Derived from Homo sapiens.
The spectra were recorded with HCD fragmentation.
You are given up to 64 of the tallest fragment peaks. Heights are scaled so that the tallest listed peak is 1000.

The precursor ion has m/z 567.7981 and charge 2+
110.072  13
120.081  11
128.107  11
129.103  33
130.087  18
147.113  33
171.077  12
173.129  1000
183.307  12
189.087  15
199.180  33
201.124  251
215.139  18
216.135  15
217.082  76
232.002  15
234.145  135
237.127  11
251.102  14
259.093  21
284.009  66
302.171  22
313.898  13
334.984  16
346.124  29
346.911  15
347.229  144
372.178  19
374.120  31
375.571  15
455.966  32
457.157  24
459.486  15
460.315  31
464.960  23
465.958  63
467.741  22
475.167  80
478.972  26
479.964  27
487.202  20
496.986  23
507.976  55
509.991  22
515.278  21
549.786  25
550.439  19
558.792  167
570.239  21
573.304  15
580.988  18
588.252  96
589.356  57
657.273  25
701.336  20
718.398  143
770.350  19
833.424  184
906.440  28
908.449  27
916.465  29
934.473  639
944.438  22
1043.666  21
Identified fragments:
mz,ion
129.103,y1-H2O
130.087,y1-NH3
147.113,y1
173.129,a2
189.087,int TD-CO
201.124,b2
215.139,int LT
216.135,y2-H2O
217.082,int TD
234.145,y2
259.093,int EE
302.171,b3
346.124,int TDE
347.229,y3
372.178,int EEI
374.120,int DEE
460.315,y4
467.741,y8++
475.167,int TDEE
487.202,int DEEI
515.278,y9-H2O++
558.792,parent-H2O++
589.356,y5
657.273,b6-H2O
718.398,y6
770.350,b7-H2O
833.424,y7
916.465,y8-H2O
934.473,y8
Potential peptides:
  SLTDEEILSK - confident
Modifications: none
Calculated mass: 1133.5816 Da
Precursor error: +0.1 ppm
Share of listed intensity explained: 79%
Protein match: Synaptotagmin-17 (SYT17, Q9BSW7)
Position in protein: 173-182
Species: Homo sapiens
Precursor neutral mass: 1133.582 Da
Stretches of unproven order: S1-L2